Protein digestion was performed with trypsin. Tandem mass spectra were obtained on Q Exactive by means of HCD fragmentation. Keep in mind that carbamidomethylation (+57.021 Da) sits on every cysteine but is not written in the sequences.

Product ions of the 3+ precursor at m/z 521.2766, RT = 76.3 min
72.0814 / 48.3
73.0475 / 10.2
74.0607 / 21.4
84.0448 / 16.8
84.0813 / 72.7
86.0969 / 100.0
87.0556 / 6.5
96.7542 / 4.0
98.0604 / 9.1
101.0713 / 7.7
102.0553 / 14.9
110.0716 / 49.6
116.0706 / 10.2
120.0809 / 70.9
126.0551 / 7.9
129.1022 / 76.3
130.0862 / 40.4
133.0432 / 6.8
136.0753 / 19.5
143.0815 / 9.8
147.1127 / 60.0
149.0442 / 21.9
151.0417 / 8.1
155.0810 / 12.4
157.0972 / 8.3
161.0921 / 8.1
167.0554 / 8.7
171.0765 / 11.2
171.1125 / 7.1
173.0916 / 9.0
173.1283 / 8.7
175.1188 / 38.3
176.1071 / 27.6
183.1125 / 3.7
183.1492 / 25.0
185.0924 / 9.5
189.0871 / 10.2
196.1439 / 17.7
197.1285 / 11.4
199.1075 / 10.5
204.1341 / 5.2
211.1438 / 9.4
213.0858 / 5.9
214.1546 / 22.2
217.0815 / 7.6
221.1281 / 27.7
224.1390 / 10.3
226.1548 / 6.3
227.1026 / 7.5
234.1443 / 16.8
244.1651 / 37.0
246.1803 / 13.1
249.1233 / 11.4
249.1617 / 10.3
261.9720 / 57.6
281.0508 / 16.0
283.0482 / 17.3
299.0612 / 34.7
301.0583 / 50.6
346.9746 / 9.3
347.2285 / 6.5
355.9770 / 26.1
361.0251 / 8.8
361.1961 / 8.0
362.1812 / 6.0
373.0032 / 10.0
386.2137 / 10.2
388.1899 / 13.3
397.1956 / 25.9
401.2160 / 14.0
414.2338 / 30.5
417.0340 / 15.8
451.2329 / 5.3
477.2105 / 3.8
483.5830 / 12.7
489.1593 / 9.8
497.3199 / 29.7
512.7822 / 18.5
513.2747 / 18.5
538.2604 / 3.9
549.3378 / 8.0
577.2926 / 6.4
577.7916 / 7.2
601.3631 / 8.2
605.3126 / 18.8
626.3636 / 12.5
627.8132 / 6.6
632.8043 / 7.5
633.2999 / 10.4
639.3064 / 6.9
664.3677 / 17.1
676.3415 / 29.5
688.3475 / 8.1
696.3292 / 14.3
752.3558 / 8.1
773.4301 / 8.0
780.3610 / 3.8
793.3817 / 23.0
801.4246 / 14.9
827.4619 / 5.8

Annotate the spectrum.
175.1188  y1 +R
497.3199  y4 +PPK
249.1617  y4 2+
626.3636  y5 +E
773.4301  y6 +F
577.2926  y10 2+
627.8132  y11 2+ +T
676.3415  y12 2+ +P
451.2329  y12 3+
483.5830  y13 3+ +P
211.1438  b2 +LP
183.1492  a2
74.0607  immonium T
84.0448  immonium E-H2O
84.0813  immonium K-NH3
86.0969  immonium L/I
102.0553  immonium E
110.0716  immonium H
120.0809  immonium F
577.7916  y10 2+ isotope

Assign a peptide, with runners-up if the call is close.
1. LPPTAGDHFEPPKR: secure
Another precursor seems to contribute: FTPGTAYER (2+, m/z 521.25): b2 249.1233, y4 538.2604, y5 639.3064, y6 696.3292, y7 793.3817